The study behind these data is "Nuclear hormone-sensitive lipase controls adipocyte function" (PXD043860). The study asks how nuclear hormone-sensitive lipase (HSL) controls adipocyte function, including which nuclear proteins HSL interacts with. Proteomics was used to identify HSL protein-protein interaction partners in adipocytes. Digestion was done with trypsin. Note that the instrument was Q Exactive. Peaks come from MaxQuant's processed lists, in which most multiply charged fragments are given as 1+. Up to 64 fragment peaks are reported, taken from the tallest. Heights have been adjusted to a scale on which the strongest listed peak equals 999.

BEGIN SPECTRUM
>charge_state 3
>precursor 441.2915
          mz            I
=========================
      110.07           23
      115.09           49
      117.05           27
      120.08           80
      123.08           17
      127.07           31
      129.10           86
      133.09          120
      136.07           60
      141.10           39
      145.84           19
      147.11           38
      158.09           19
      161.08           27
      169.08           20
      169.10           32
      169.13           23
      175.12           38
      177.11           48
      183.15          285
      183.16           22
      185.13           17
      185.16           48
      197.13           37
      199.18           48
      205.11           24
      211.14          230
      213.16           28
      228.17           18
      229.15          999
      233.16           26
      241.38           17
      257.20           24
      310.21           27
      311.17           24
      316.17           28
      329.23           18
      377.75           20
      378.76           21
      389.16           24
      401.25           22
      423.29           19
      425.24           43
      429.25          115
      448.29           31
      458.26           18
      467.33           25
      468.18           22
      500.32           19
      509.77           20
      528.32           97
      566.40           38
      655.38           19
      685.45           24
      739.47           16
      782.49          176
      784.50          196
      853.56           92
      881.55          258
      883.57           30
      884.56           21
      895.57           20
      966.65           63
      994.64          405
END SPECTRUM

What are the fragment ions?
imm. F 120.08 | b2++ 129.10 | int. PA-CO 141.10 | int. PA 169.10 | int. VP-CO 169.13 | int. LV-CO 185.16 | int. VP 197.13 | y2-H2O+ 211.14 | int. LV 213.16 | y2+ 229.15 | b2+ 257.20 | y3-H2O+ 310.21 | int. PAF 316.17 | int. PAFL 429.25 | int. PAFLV 528.32 | b7+ 784.50 | a8+ 853.56 | b8+ 881.55 | a9+ 966.65 | b9+ 994.64

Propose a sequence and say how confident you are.
KKPAFLVPIVPL
Chance of being right: 98%
Other possibilities: -

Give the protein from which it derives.
Plasminogen receptor (KT) (PLGRKT, Q9HBL7), residues 76 to 87.